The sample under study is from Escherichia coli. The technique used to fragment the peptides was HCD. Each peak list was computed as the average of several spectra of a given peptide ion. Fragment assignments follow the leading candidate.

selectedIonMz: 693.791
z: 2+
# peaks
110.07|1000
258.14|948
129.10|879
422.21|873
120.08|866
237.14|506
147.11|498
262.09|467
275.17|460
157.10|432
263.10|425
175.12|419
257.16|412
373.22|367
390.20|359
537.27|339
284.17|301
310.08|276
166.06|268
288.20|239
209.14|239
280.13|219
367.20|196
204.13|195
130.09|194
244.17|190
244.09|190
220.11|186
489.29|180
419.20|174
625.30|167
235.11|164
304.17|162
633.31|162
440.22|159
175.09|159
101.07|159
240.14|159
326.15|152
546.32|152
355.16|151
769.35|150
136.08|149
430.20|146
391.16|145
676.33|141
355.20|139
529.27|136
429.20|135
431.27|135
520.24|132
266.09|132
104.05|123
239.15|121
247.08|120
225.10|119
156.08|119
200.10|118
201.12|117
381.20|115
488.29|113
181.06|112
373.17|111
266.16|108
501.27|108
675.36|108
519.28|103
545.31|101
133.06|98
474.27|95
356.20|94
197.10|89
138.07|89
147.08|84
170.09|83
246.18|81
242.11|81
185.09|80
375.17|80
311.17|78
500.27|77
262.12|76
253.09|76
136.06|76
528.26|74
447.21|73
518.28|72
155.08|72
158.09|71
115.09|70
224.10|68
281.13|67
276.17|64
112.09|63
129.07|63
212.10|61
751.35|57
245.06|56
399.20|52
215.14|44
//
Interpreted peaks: 147.11 [y1 +K], 284.17 [y2 +H], 399.20 [y3 +D], 625.30 [y5 +PE], 769.35 [y7 +GS], 247.08 [b2 +MN(deam)], 129.10 [y1-H2O], 130.09 [y1-NH3], 266.16 [y2-H2O], 381.20 [y3-H2O], 751.35 [y7-H2O], 104.05 [imm. M], 110.07 [imm. H], 120.08 [imm. F]
Top candidate: MN(deam)FSHGSPEDHK [0.99]
Formula: C58H83N17O21S; Calculated monoisotopic mass: 1385.5670 Da; Bonds covered: 6 of 11; Protein match: Pyruvate kinase II (pykA, P21599); Taxon: Escherichia coli